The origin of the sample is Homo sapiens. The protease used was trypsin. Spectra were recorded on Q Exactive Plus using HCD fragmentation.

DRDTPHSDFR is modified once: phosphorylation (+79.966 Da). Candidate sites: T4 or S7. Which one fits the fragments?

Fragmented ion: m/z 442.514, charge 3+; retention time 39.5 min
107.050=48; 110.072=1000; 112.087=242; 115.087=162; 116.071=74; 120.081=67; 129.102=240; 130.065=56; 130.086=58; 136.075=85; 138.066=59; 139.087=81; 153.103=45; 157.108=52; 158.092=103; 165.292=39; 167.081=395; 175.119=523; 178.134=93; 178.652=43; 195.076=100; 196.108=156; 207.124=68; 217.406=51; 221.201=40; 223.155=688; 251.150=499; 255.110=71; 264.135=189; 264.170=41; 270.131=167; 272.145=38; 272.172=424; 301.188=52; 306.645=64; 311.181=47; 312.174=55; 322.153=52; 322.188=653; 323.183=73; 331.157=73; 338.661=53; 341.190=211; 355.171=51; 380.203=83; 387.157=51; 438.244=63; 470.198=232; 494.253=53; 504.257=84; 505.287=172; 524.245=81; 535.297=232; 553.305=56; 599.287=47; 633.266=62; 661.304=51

T4 is the site: DRDT(+79.97)PHSDFR. y5(2+) at 331.157, y4 at 524.245 and y5 at 661.304 can be explained by T4 but not by S7.

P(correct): 98%
Peak identities:
175.119: y1
322.188: y2
524.245: y4
661.304: y5
331.157: y5(2+)
470.198: y7(2+)
387.157: b3
157.108: y1-H2O
158.092: y1-NH3
322.153: y5-H2O(2+)
255.110: b2-NH3
110.072: imm. H
112.087: imm. R-NH3
120.081: imm. F